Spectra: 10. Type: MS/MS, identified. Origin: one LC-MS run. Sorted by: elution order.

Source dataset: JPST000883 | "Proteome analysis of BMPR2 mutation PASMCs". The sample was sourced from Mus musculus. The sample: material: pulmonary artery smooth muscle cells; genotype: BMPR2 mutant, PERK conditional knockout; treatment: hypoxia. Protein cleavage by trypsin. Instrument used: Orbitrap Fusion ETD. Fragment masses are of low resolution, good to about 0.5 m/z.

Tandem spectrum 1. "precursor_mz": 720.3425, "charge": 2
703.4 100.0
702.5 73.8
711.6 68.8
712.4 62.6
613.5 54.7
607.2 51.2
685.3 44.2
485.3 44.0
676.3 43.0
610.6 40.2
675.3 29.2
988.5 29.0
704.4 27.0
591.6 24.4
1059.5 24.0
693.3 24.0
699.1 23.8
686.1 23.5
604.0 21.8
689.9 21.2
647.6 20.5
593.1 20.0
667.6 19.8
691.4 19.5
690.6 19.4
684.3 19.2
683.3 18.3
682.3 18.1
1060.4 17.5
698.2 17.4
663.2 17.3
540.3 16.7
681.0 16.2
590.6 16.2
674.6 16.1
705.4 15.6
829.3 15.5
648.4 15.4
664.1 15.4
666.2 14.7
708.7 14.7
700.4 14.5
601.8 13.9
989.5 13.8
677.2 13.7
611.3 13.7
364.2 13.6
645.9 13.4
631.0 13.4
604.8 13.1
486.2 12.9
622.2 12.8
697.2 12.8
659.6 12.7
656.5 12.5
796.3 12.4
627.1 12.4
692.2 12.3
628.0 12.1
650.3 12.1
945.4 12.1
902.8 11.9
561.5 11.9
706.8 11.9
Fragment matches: 485.3 = y5; 613.5 = y6; 988.5 = y9; 1059.5 = y10; 610.6 = y11(2+); 699.1 = b6; 711.6 = prec-H2O(2+); 486.2 = y5 M+1; 989.5 = y9 M+1; 1060.4 = y10 M+1
Proposed sequence: GYC[Carbamidomethyl]ASC[Carbamidomethyl]QKPIAGK (0.99)
Formula: C60H98N18O19S2; Source protein: Leupaxin (Lpxn, Q99N69); Precursor neutral mass: 1438.670 Da; Order not shown by the fragments: G1-Y2, S5-C6, P9-K13

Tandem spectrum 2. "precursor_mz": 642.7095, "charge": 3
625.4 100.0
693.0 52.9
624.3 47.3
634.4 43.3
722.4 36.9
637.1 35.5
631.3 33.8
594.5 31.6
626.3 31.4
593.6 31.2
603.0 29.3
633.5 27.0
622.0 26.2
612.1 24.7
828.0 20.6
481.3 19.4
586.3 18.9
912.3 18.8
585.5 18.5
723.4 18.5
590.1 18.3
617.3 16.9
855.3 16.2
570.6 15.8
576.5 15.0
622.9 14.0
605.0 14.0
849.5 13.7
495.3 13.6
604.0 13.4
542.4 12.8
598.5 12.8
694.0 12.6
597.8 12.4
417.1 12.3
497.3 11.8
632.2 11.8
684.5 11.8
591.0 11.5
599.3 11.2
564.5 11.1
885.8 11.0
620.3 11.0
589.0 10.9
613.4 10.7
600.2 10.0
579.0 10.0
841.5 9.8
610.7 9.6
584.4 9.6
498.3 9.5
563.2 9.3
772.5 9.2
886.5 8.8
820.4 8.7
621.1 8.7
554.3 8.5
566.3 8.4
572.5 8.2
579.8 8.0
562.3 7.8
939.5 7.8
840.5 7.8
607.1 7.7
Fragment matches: 497.3 = y4; 625.4 = y5; 722.4 = y6; 693.0 = y13(2+); 542.4 = b5; 603.0 = b12(2+); 828.0 = b16(2+); 637.1 = prec-H2O(3+); 626.3 = y5 M+1; 723.4 = y6 M+1
Proposed sequence: SIGQRPVPGVGRPKPQPR (0.90)
Formula: C84H144N30O22; Source protein: Myosin IF (Myo1f, Q8CG29); Precursor neutral mass: 1925.107 Da; Order not shown by the fragments: S1-R5, P6-R12, P15-Q16, P17-R18

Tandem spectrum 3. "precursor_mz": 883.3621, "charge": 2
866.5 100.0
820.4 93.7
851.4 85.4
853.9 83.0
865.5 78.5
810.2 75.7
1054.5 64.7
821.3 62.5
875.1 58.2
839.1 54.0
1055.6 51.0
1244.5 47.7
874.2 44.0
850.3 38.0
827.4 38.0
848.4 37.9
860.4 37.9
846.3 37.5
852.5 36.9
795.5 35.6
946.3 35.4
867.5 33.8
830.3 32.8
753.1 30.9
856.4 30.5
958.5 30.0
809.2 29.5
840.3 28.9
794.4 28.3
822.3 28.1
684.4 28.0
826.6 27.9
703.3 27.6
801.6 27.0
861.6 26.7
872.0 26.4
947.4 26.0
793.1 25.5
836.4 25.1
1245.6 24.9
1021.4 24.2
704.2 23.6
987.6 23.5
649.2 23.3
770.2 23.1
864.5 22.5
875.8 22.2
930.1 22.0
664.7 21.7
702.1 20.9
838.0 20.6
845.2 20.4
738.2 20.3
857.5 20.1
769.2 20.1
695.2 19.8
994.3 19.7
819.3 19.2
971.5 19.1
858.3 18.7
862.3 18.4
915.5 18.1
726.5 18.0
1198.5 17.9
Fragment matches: 820.4 = y7; 1054.5 = y9; 664.7 = y11(2+); 809.2 = b6; 946.3 = b7; 695.2 = b5-NH3; 874.2 = prec-H2O(2+); 821.3 = y7 M+1; 947.4 = b7 M+1; 1055.6 = y9 M+1
Proposed sequence: C[Carbamidomethyl]NYNC[Carbamidomethyl]PHPNEASFR (0.90)
Formula: C73H104N24O24S2; Source protein: CCN family member 1 (Ccn1, P18406); Precursor neutral mass: 1764.710 Da; Order not shown by the fragments: C1-Y3, N4-C5, P8-R14

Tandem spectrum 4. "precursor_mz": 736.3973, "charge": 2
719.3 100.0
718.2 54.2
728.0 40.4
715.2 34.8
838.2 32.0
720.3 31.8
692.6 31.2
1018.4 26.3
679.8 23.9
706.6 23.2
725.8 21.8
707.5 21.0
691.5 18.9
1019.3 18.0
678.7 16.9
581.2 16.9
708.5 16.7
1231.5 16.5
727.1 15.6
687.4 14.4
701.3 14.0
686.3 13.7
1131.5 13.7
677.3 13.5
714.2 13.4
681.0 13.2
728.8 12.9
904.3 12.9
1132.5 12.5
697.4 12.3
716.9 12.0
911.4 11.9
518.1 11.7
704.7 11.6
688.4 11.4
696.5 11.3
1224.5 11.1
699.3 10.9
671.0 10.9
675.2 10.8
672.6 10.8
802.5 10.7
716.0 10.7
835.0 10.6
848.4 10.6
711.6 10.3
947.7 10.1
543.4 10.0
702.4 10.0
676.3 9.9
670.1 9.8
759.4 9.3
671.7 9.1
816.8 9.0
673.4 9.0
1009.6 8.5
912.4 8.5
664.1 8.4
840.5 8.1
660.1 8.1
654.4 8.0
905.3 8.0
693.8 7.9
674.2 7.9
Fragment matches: 518.1 = y4; 904.3 = y9; 1018.4 = y10; 1131.5 = y11; 905.3 = y9 M+1; 1019.3 = y10 M+1
Proposed sequence: KLVINGGNGTVEDR (0.90)
Formula: C61H106N20O22; Source protein: CD44 antigen (Cd44, P15379); Precursor neutral mass: 1470.780 Da; Order not shown by the fragments: K1-V3, G6-T10, V11-R14

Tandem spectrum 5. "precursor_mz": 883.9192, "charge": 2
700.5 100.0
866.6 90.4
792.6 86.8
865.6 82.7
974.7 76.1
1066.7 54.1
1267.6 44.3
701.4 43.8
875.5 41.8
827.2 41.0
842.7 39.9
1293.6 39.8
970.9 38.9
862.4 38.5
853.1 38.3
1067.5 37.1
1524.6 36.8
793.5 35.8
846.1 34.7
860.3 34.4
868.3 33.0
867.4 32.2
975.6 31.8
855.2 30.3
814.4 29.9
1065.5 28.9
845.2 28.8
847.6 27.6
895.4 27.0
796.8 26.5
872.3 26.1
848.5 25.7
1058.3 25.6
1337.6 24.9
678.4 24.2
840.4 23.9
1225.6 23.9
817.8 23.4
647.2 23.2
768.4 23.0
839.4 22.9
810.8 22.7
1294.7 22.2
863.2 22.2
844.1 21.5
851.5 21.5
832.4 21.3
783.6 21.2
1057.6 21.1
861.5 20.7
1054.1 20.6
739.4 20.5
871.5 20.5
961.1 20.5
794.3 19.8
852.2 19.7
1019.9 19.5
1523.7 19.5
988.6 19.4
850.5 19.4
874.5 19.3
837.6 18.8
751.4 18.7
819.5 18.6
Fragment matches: 895.4 = y8; 1065.5 = y10; 1225.6 = y11; 1524.6 = y14; 827.2 = y15(2+); 872.3 = b8; 1523.7 = b14
Proposed sequence: NKNNAC[Carbamidomethyl]GITNMASFPK (0.90)
Formula: C73H119N23O24S2; Source protein: Cathepsin K (Ctsk, P55097); Precursor neutral mass: 1765.824 Da; Order not shown by the fragments: N3-A5, G7-I8, T9-F14, P15-K16

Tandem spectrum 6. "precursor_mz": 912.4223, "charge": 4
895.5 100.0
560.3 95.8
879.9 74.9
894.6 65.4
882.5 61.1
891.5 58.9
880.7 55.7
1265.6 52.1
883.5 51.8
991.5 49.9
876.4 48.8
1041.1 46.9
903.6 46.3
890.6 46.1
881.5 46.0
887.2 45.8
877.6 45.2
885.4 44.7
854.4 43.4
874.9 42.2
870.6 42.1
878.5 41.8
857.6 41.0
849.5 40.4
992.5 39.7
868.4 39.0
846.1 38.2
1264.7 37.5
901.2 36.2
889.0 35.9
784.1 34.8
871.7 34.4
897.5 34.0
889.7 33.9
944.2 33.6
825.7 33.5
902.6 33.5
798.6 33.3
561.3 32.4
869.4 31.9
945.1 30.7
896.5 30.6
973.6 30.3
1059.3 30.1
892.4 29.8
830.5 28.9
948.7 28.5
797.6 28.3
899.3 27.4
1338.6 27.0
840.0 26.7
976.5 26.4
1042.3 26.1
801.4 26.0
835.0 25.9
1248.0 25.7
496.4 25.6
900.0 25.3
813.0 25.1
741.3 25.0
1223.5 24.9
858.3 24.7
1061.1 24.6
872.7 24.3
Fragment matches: 560.3 = y4; 801.4 = y6; 902.6 = y7; 973.6 = y8; 1223.5 = y10; 1041.1 = y17(2+); 1264.7 = y21(2+); 741.3 = b6; 854.4 = b7; 991.5 = b8; 496.4 = b8(2+); 784.1 = b13(2+); 1059.3 = b18(2+); 561.3 = y4 M+1; 992.5 = b8 M+1
Proposed sequence: RYNPPIIHQGFQDTSSDC[Carbamidomethyl]C[Carbamidomethyl]FSYATQIPC[Carbamidomethyl]KR (0.99)
Formula: C157H236N46O49S3; Source protein: C-C motif chemokine 6 (Ccl6, P27784); Precursor neutral mass: 3645.660 Da; Order not shown by the fragments: R1-I6, G10-D13, T14-C18, C19-F20, S21-Y22, Q25-I26, P27-R30

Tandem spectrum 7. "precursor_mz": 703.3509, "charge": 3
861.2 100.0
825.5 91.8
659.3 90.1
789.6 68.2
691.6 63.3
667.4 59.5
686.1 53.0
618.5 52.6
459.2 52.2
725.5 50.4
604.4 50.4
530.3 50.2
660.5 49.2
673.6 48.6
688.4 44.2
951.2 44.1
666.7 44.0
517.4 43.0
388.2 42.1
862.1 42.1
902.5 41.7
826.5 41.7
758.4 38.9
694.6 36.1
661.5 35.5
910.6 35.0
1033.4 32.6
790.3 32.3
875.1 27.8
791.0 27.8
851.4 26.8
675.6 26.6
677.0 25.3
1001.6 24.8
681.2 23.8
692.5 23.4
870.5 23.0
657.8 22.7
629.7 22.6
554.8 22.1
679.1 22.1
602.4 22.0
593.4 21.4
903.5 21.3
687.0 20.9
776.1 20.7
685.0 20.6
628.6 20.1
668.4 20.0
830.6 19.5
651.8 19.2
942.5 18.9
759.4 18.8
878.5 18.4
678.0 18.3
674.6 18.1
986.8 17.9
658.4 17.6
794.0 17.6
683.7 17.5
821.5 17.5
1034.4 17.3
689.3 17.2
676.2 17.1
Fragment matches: 388.2 = y3; 459.2 = y4; 530.3 = y5; 659.3 = y6; 758.4 = y7; 677.0 = y12(2+); 870.5 = b7; 1033.4 = b8; 517.4 = b8(2+); 725.5 = b12(2+); 790.3 = b13(2+); 825.5 = b14(2+); 861.2 = b15(2+); 910.6 = b16(2+); 602.4 = b10-H2O(2+); 660.5 = y6 M+1; 759.4 = y7 M+1; 1034.4 = b8 M+1
Proposed sequence: [Acetyl]-TSQIRQNYSTEVEAAVNR (0.99)
Formula: C87H142N28O33; Precursor neutral mass: 2107.031 Da; Order not shown by the fragments: T1-Q6, S9-E11, N17-R18

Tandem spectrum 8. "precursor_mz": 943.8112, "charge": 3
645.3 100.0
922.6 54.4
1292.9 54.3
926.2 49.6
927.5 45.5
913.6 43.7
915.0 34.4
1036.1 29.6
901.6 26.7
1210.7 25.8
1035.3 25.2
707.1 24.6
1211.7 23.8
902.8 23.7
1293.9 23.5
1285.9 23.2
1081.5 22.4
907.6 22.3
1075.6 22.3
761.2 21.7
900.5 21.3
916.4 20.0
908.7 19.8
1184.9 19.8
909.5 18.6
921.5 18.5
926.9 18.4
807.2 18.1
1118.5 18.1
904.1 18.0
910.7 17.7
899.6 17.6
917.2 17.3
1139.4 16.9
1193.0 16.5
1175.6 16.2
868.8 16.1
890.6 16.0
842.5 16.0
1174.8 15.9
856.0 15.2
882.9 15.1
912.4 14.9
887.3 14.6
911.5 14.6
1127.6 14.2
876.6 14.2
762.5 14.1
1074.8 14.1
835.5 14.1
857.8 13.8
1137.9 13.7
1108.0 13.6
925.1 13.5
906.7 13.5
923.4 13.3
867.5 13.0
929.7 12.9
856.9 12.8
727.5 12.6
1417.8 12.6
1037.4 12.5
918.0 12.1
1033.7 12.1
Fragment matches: 761.2 = y7; 876.6 = y8; 1118.5 = y10; 1417.8 = y13; 1174.8 = y21(2+); 707.1 = b13(2+); 807.2 = b15(2+); 913.6 = b17(2+); 1035.3 = b19(2+); 1184.9 = b22(2+); 1292.9 = b24(2+); 835.5 = b9-H2O
Proposed sequence: ALLALAKGDRC[Carbamidomethyl]QDLSVNQDLADTDAR (0.90)
Formula: C116H197N37O43S; Source protein: Annexin A1 (Anxa1, P10107); Precursor neutral mass: 2828.412 Da; Order not shown by the fragments: A1-L5, A6-D13, L14-S15, L20-D22, T23-D24, A25-R26

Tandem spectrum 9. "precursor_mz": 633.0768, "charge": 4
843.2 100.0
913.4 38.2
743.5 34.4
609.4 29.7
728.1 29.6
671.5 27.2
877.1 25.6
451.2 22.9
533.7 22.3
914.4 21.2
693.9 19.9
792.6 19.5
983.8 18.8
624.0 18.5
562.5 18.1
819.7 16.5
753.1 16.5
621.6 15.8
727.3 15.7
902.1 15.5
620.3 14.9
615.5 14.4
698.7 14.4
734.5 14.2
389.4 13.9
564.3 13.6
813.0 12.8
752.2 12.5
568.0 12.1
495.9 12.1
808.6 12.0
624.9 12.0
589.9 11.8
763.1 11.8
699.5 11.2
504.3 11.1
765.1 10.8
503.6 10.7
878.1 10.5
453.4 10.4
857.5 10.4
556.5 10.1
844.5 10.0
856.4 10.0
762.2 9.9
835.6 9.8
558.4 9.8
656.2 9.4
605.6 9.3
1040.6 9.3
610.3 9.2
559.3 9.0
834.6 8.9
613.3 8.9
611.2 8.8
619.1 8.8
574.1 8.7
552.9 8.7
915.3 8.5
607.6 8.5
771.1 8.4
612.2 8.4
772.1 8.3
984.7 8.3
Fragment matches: 451.2 = y3; 564.3 = y4; 727.3 = y5; 856.4 = y6; 913.4 = y7; 698.7 = y12(2+); 813.0 = y15(2+); 877.1 = y16(2+); 609.4 = b6; 389.4 = b8(2+); 568.0 = b12(2+); 902.1 = b19(2+); 983.8 = b20(2+); 743.5 = b16-H2O(2+); 610.3 = b6 M+1; 914.4 = y7 M+1
Proposed sequence: RVAGPQPAQTGAPQGSLGEYLFER (0.90)
Formula: C111H173N33O35; Precursor neutral mass: 2528.278 Da; Order not shown by the fragments: R1-Q6, P7-A8, T10-A12, P13-L17, F22-R24

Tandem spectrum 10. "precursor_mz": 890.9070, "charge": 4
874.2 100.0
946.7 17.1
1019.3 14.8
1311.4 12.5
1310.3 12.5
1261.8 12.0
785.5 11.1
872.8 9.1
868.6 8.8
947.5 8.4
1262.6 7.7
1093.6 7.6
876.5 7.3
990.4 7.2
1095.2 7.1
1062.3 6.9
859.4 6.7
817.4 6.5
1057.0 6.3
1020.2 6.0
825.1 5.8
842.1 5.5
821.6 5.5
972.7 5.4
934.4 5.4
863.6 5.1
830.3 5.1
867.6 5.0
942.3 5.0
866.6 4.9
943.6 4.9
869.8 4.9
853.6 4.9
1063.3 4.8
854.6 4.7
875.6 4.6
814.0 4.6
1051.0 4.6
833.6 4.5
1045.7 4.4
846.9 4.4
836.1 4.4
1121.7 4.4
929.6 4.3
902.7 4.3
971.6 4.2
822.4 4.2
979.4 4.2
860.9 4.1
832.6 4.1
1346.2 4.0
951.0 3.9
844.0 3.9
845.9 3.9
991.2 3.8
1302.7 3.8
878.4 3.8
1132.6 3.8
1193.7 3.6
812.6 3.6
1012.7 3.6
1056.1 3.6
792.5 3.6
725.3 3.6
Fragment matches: 874.2 = y15(2+); 1261.8 = y22(2+); 1310.3 = y23(2+); 946.7 = y25(3+); 1019.3 = y27(3+); 942.3 = b8
Proposed sequence: FMVQSMFAPPDTSDMEAVWKEAKPEDLMDSK (0.90)
Formula: C156H238N36O51S4; Source protein: Vesicle-associated membrane protein-associated protein B (Vapb, Q9QY76); Precursor neutral mass: 3559.599 Da; Order not shown by the fragments: F1-Q4, S5-M6, F7-A8, P10-E16, A17-K31